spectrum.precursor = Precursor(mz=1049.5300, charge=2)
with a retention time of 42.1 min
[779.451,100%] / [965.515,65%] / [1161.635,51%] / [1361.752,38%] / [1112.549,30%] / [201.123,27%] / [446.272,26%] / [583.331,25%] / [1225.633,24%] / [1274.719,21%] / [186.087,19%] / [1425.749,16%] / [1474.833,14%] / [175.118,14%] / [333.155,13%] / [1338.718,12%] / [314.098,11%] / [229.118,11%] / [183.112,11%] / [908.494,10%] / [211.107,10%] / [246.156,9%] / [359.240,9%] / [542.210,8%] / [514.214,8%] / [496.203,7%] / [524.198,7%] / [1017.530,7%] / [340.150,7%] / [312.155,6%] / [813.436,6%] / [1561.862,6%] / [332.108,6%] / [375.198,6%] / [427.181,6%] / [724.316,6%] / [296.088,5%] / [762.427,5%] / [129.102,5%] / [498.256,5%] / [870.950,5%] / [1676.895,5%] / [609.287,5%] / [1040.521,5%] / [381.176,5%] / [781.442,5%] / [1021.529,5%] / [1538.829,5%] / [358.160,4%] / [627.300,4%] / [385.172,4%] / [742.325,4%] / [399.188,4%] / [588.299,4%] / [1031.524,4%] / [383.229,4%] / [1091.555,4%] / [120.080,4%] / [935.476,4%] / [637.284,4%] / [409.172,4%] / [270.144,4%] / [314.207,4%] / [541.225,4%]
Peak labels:
175.118	y1+
201.123	a2+
211.107	b2-H2O+
229.118	b2+
246.156	y2+
314.098	int. EN[Deamidated]S-H2O
314.207	int. LSL
332.108	int. EN[Deamidated]S
340.150	b3-H2O+
358.160	b3+
359.240	y3+
446.272	y4+
542.210	b5-H2O+
583.331	y5+
742.325	b7-H2O+
762.427	y7-NH3+
779.451	y7+
781.442	y15-CH4SO++
813.436	y15++
870.950	y16++
908.494	y8+
935.476	y17++
965.515	y9+
1017.530	precursor-CH4SO++
1040.521	precursor-H2O++
1112.549	y10+
1161.635	y11-CH4SO+
1225.633	y11+
1274.719	y12-CH4SO+
1338.718	y12+
1361.752	y13-CH4SO+
1425.749	y13+
1474.833	y14-CH4SO+
1538.829	y14+
1561.862	y15-CH4SO+
1676.895	y16-CH4SO+
Candidates, best first: {"EVEN[Deamidated]SLSLLM[Oxidation]GEPVHSIAR": "secure"}
Formula: C89H148N24O32S | Bonds covered: 16 of 18 | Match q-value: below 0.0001

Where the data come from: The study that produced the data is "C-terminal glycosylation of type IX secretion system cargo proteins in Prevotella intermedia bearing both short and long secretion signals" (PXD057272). The material is from Prevotella intermedia ATCC 25611 = DSM 20706. Enzyme used for proteolysis: trypsin. Spectra from Orbitrap Fusion Lumos.